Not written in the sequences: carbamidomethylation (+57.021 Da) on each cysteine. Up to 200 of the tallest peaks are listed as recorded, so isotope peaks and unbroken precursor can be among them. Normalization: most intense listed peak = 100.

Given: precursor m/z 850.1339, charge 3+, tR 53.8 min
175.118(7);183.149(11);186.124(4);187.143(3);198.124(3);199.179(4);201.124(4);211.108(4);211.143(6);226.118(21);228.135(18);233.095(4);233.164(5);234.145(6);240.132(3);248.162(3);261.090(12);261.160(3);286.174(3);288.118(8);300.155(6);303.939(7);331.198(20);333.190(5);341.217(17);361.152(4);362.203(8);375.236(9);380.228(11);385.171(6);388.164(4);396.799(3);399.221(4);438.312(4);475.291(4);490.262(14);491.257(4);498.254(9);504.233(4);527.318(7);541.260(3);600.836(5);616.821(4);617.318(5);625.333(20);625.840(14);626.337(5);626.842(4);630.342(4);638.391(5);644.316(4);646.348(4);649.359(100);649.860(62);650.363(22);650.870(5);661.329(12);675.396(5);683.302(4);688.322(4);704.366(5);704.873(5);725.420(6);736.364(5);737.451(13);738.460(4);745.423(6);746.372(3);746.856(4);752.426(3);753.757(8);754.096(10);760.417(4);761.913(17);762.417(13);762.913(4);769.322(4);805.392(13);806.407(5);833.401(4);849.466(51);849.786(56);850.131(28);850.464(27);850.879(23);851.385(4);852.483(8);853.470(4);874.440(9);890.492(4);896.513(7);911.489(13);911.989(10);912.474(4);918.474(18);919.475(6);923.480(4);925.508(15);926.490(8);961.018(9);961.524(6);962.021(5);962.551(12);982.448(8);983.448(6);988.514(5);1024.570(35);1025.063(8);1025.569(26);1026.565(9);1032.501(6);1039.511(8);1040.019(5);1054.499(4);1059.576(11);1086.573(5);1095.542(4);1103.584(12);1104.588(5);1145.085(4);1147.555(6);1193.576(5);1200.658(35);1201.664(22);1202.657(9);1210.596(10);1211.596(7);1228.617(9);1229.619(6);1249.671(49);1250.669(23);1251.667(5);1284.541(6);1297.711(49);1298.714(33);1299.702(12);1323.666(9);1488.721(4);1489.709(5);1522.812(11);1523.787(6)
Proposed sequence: no peptide assigned
Neutral mass: 2547.380 Da

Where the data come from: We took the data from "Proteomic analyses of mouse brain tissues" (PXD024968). Species: Mus musculus. Enzyme used for proteolysis: trypsin. MS2 spectra: HCD, acquired on Q Exactive HF.